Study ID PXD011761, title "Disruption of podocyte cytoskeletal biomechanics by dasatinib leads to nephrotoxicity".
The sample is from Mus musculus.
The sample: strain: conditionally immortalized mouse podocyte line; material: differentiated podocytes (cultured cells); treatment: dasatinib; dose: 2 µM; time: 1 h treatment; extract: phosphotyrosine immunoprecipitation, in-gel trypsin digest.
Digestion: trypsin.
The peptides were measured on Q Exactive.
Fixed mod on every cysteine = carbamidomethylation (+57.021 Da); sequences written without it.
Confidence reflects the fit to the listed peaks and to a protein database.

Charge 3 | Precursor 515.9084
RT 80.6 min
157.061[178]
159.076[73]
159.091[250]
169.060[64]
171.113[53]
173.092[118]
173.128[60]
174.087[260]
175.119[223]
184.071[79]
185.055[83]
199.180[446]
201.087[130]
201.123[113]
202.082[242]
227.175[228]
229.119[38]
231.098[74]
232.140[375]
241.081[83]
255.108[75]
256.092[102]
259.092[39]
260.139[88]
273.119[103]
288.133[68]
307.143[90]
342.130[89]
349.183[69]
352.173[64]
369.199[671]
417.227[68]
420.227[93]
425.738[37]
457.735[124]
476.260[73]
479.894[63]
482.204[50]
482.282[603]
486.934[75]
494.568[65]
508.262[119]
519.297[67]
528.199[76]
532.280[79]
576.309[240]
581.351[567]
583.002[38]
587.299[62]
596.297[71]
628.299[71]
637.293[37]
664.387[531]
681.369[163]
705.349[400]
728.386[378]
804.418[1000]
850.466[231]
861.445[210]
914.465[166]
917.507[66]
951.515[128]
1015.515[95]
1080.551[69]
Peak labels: int. SA 159.076, Imm-W 159.091, int. AE-CO 173.092, a2+ 174.087, y1+ 175.119, b2-H2O+ 184.071, b2-NH3+ 185.055, int. AE 201.087, b2+ 202.082, int. ET 231.098, y2+ 232.140, int. EE-H2O 241.081, b3-H2O+ 255.108, b3-NH3+ 256.092, int. EE 259.092, int. TW-CO 260.139, b3+ 273.119, int. TW 288.133, y3-NH3+ 352.173, y3+ 369.199, y7-CH4SO++ 425.738, y7++ 457.735, y8-CH4SO++ 476.260, y4+ 482.282, y8++ 508.262, y5+ 581.351, y10-H2O++ 628.299, y6-CH4SO+ 664.387, y6+ 728.386, y7-CH4SO+ 850.466, y7+ 914.465, y8-CH4SO+ 951.515, y8+ 1015.515, y9-CH4SO+ 1080.551
Peptide candidates:
#1 NSAEETWM[+15.9949]VIHGR | very high
PTMs: oxidation on M8 | Molecular formula: C65H100N20O22S | Explained intensity: 59% | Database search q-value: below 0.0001 | From protein: Cytochrome b5 type B (Cyb5b, Q9CQX2) | Neutral mass: 1544.703 Da
Further peaks fit a co-eluting peptide: LIVENLSSR, 2+, precursor 515.80. Ions: b2+ 227.175, y3+ 349.183, y5+ 576.309, y6+ 705.349, y7+ 804.418, y8+ 917.507